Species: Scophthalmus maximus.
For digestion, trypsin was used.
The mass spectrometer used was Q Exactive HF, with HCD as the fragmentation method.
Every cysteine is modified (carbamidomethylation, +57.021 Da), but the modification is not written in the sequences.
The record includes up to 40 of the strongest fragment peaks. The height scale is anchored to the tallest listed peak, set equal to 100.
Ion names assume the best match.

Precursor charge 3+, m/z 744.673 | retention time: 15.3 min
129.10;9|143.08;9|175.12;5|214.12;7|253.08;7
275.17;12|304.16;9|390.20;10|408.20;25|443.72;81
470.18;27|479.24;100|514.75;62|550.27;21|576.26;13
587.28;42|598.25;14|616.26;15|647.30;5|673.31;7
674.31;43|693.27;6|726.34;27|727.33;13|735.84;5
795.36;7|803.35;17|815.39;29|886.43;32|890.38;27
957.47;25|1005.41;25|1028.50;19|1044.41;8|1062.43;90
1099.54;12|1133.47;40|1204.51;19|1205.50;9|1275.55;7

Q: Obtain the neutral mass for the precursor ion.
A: The calculation (m/z − 1.00728) × 3 returns 2230.997 Da.

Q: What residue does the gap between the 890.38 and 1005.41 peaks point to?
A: The gap amounts to 115.03; the matching residue is aspartate (D) at residue mass 115.03.

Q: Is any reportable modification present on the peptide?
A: No.

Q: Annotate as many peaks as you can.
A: b11++ at 479.24, y10 at 1062.43, b10++ at 443.72, b12++ at 514.75, y6 at 674.31, y5 at 587.28, y11 at 1133.47, b10 at 886.43, b9 at 815.39, y8 at 890.38, b8-H2O at 726.34, y9 at 1005.41, b11 at 957.47, b9++ at 408.20, b13++ at 550.27, y12 at 1204.51, b12 at 1028.50, y7 at 803.35, b8-NH3 at 727.33, b13 at 1099.54, y2 at 304.16, int. AA at 143.08, int. AAA at 214.12, b7 at 673.31, y13 at 1275.55, y1 at 175.12

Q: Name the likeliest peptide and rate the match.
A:
1. KATDDAAAAAAAAAGDSESPGEER (0.99)

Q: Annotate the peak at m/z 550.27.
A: mz=550.27; ion=b13++; description=the first 13 residues (KATDDAAAAAAAA), charge 2+

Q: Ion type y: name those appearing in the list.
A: y1, y2, y5, y6, y7, y8, y9, y10, y11, y12 and y13.

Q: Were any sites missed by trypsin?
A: Missed cleavage count: 1; located after K1.

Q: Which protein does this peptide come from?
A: Starch-binding domain-containing protein 1 (SMAX5B_015138, A0A2U9CJH7), residues 58 to 81.